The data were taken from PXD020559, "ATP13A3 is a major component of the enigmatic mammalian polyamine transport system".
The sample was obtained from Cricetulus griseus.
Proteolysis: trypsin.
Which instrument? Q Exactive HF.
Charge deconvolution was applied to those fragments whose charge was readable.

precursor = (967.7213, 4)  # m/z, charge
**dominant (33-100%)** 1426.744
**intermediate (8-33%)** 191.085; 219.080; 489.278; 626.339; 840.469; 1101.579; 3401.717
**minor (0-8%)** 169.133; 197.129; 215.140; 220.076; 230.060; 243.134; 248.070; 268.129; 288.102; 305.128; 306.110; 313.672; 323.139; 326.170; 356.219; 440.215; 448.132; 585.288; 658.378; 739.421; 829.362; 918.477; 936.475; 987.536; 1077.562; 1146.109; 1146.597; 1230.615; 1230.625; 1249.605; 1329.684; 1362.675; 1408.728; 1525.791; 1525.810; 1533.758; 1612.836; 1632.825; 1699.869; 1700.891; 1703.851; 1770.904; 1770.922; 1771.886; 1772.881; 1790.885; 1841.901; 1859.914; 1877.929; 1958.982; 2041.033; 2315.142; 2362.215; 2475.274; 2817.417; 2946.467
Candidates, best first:
1. SMSC(cam)PSTGLEEDVLAHIGNVASSVPVENFTIHGGLSR, probability 0.99
Modifications: carbamidomethylation on C4
Elemental formula: C164H263N47O57S2
Calculated mass: 3866.8567 Da
Error: -0.2 ppm
Backbone bonds with an ion: 20 of 36
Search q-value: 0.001
Neutral mass: 3866.856 Da
Ions assigned:
1426.74	y13+
626.34	y6+
219.08	b2+
191.09	a2+
1101.58	y10+
489.28	y5+
840.47	y8+
1230.63	y11+
2041.03	y20+
739.42	y7+
1408.73	y13-H2O+
987.54	y9+
1077.56	y21++
448.13	b4-H2O+
243.13	int. LE
248.07	int. SC(cam)
306.11	b3+
1146.11	y22++
2362.22	y23+
1329.68	y12+
326.17	int. PVE
1772.88	y34-H2O++
288.10	b3-H2O+
1612.84	y15+
440.22	int. PVEN
197.13	int. VP
169.13	int. VP-CO
215.14	int. TI
313.67	y6++
220.08	int. SC(cam)-CO
1525.81	y14+
585.29	int. PSTGLE
2475.27	y24+
1699.87	y16+
230.06	int. SC(cam)-H2O
1770.92	y17+